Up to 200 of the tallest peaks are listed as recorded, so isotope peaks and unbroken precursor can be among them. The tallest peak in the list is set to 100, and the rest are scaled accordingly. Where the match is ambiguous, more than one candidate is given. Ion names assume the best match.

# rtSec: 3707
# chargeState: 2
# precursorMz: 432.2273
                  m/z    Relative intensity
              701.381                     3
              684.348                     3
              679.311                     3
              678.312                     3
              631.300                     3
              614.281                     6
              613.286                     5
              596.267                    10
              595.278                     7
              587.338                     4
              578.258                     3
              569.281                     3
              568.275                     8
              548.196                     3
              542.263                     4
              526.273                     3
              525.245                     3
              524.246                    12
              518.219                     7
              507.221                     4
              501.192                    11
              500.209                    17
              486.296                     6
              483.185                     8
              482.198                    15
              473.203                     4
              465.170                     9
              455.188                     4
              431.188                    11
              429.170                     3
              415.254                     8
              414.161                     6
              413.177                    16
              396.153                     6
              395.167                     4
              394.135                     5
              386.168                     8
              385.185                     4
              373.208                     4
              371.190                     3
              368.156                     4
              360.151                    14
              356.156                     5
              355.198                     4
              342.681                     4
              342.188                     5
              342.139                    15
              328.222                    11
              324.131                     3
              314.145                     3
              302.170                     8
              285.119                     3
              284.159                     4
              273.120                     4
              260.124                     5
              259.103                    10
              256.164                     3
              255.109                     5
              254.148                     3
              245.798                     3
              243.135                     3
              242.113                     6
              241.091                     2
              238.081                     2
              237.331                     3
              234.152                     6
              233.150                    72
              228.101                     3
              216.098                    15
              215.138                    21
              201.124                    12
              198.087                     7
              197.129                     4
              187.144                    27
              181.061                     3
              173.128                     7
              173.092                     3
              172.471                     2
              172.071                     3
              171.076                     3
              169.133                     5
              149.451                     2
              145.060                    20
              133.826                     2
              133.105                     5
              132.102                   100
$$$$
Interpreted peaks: 132.102 -> y1 +I, 233.150 -> y2 +T, 145.060 -> b2 +SG, 259.103 -> b3 +N, 360.151 -> b4 +T, 518.219 -> b6 +AS, 631.300 -> b7 +L, 215.138 -> y2-H2O, 328.222 -> y3-H2O, 415.254 -> y4-H2O, 486.296 -> y5-H2O, 587.338 -> y6-H2O, 701.381 -> y7-H2O, 241.091 -> b3-H2O, 342.139 -> b4-H2O, 413.177 -> b5-H2O, 414.161 -> b5-NH3, 500.209 -> b6-H2O, 501.192 -> b6-NH3, 614.281 -> b7-NH3, 172.071 -> GN internal, 173.092 -> TA internal, 173.128 -> SL-CO internal, 198.087 -> NT-H2O internal, 201.124 -> SL internal, 216.098 -> NT internal, 242.113 -> TAS-H2O internal, 255.109 -> GNT-H2O internal, 260.124 -> TAS internal, 273.120 -> GNT internal, 284.159 -> SLT-H2O internal, 302.170 -> SLT internal, 373.208 -> TASL internal, 133.105 -> y1+i, 234.152 -> y2+i
Candidate sequences:
1) SGNTASLTI | 99%
Theoretical neutral mass: 862.4396 Da
Backbone bonds with an ion: 6 of 8
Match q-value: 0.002
Cleavage: one end was not made by the enzyme
Order not fixed by the main ion series: S1-G2, A5-S6

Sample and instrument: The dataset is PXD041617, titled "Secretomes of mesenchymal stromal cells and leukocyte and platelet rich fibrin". Sample: Homo sapiens. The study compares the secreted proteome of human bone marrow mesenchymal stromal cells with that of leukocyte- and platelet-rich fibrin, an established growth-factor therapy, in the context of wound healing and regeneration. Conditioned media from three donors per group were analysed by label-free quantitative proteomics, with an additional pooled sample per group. Protease: trypsin. The spectra come from LTQ Orbitrap Elite, and fragmentation was by HCD.